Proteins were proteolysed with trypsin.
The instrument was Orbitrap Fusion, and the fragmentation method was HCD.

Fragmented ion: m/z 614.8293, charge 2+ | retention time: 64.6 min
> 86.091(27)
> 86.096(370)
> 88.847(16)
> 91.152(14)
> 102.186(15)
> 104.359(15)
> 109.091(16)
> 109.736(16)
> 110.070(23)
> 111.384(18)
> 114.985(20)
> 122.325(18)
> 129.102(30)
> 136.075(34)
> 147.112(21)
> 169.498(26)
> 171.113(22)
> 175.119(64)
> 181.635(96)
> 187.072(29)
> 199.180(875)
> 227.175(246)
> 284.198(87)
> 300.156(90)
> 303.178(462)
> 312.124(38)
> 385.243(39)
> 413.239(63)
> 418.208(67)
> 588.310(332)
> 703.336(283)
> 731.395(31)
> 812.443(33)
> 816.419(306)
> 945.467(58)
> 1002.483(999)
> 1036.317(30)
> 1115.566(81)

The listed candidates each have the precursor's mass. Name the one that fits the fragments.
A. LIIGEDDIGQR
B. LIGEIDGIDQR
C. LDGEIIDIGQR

B fits best. b and y ion matches: 7 for A, 12 for B and 4 for C.

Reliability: very strong, 99%
Ions assigned:
ion	m/z
imm(L/I)	86.096
int IG	171.113
y1	175.119
int GE	187.072
a2	199.180
b2	227.175
b3	284.198
int IGE	300.156
y2	303.178
a4	385.243
b4	413.239
y3	418.208
y5	588.310
y6	703.336
y7	816.419
y8	945.467
y9	1002.483
y10	1115.566